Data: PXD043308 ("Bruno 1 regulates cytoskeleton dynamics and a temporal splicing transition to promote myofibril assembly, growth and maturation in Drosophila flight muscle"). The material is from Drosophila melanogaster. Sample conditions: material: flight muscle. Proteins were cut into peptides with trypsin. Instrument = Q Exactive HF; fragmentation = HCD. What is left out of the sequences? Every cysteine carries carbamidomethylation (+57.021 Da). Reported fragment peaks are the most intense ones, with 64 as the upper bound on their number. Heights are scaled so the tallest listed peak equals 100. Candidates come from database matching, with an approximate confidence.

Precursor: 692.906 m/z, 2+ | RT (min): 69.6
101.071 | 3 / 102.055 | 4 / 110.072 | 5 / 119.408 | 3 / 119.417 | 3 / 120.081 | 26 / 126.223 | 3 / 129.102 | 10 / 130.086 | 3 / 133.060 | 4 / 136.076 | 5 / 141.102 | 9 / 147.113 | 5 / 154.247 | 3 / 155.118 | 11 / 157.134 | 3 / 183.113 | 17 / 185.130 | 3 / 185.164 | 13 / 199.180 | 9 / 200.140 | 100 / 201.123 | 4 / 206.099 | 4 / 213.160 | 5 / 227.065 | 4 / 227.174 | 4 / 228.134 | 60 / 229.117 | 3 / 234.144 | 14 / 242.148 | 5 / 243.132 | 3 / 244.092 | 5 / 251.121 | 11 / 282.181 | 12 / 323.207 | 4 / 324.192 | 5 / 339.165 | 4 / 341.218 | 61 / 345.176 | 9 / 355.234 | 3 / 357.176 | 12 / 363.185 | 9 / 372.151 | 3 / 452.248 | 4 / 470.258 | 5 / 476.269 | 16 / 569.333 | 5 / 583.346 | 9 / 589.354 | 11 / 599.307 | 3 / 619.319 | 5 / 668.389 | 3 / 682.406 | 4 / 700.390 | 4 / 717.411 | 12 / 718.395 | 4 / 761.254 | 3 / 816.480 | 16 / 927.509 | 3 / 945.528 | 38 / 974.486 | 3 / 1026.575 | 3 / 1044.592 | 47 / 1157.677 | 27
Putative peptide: NLLVEVQLLESK (prob. 0.99)
Formula: C62H109N15O20 | Bonds covered: 10 of 11 | Protein's organism: Drosophila melanogaster | Neutral mass: 1383.797 Da | Order not fixed by the main ion series: N1-L2
Annotated peaks:
101.071: immonium Q
102.055: immonium E
129.102: y1-H2O
130.086: y1-NH3
147.113: y1
185.164: int. LV-CO
199.180: int. LL-CO
200.140: a2
201.123: int. VE-CO
213.160: int. LV
227.174: int. LL
228.134: b2
229.117: int. VE
234.144: y2
242.148: int. QL
243.132: int. LE
323.207: b3-H2O
324.192: b3-NH3
339.165: int. EVQ-H2O
341.218: b3
345.176: y3-H2O
355.234: int. QLL
357.176: int. EVQ
363.185: y3
470.258: int. EVQL
476.269: y4
569.333: b5
589.354: y5
668.389: b6
700.390: y6-NH3
717.411: y6
816.480: y7
927.509: y8-H2O
945.528: y8
1026.575: y9-H2O
1044.592: y9
1157.677: y10